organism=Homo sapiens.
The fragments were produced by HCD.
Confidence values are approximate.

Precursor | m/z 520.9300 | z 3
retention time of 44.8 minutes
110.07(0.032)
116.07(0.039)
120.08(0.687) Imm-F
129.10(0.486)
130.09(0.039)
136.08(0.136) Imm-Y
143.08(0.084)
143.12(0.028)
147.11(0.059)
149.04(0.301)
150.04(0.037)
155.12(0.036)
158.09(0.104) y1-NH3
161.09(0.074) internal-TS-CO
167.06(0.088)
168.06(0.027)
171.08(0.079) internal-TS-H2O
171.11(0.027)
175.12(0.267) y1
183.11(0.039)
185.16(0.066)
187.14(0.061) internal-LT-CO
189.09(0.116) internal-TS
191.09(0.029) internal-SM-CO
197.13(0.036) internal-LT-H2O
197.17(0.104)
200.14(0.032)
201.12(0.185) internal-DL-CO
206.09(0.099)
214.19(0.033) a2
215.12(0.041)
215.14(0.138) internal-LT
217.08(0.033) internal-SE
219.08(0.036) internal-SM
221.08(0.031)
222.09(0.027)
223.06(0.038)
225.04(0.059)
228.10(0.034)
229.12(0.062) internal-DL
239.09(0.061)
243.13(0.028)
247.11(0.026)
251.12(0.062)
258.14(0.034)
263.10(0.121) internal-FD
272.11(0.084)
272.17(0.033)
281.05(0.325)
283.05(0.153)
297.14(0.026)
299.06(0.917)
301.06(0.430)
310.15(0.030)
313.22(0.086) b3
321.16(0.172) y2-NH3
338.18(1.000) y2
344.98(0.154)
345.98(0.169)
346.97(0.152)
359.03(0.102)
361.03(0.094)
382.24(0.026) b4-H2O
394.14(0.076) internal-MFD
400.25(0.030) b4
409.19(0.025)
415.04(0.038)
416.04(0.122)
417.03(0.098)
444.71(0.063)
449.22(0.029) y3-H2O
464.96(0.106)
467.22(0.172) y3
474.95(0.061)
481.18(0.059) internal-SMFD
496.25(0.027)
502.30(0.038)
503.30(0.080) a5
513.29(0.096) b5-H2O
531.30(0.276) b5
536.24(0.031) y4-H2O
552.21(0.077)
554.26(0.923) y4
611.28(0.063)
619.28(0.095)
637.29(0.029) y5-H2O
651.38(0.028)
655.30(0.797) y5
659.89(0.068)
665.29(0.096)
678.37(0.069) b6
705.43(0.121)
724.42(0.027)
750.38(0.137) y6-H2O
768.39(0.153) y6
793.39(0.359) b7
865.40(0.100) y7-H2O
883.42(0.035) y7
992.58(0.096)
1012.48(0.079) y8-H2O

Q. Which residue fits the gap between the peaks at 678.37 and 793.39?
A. It works out to 115.02, which fits aspartate (D) (residue mass 115.03).

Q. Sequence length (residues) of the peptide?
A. 13 amino acid residues.

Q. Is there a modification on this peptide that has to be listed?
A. Nope.

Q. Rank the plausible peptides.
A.
  KIASMFDLTSEYR (98%)